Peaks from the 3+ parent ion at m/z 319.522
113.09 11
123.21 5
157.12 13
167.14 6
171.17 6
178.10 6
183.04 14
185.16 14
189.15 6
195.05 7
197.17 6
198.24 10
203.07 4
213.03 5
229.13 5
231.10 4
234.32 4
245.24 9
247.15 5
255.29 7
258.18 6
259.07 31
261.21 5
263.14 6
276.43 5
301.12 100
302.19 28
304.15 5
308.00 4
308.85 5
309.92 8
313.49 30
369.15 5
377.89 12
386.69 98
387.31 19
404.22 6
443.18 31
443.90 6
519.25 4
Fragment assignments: y4 404.22, y5 +N(deam) 519.25, y6++ +P 308.85, y7++ +R 386.69, y8++ +L 443.18, b2 +AL 185.16, y7-H2O++ 377.89, b2-H2O 167.14, a2 157.12, prec-H2O+++ 313.49
Candidate sequences:
1. ALRPN(deam)GLSK (good, 95%)
Elemental formula: C41H73N13O13; Explained intensity: 39%; Observed mass: 955.544 Da; Residues the ladder does not order: G6-K9

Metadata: The sample was prepared from Arabidopsis thaliana. The protein sample was treated with trypsin for digestion. Precursors were fragmented using CID; instrument: LTQ Orbitrap. The fragment scans are low resolution (about ±0.5 m/z).